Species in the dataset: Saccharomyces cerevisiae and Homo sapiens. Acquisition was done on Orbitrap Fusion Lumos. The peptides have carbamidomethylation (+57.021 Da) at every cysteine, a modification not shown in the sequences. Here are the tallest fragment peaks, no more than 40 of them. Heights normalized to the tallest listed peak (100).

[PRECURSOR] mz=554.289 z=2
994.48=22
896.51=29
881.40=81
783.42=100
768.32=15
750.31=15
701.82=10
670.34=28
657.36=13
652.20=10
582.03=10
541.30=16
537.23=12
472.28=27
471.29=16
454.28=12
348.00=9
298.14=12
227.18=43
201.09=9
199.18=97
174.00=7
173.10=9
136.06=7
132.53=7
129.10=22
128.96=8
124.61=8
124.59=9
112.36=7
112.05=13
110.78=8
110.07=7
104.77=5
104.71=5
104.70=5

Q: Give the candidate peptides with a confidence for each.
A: ILIES(+79.97)PVEK
Assignment confidence: 0.99

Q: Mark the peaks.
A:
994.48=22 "y8"
896.51=29 "y8-98"
881.40=81 "y7"
783.42=100 "y7-98"
768.32=15 "y6"
750.31=15 "y6-18"
701.82=10 "?"
670.34=28 "y6-98"
657.36=13 "?"
652.20=10 "?"
582.03=10 "?"
541.30=16 "y5-98"
537.23=12 "?"
472.28=27 "y4"
471.29=16 "?"
454.28=12 "?"
348.00=9 "?"
298.14=12 "?"
227.18=43 "b2"
201.09=9 "?"
199.18=97 "a2"
174.00=7 "?"
173.10=9 "?"
136.06=7 "?"
132.53=7 "?"
129.10=22 "y1-18"
128.96=8 "?"
124.61=8 "?"
124.59=9 "?"
112.36=7 "?"
112.05=13 "?"
110.78=8 "?"
110.07=7 "?"
104.77=5 "?"
104.71=5 "?"
104.70=5 "?"

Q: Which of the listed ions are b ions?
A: b2.

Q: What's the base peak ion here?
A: The peak at m/z 783.42 is y7-98: the last 7 residues (IESPVEK), charge 1+ after loss of phosphoric acid.

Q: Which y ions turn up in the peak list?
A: y4, y6, y7 and y8.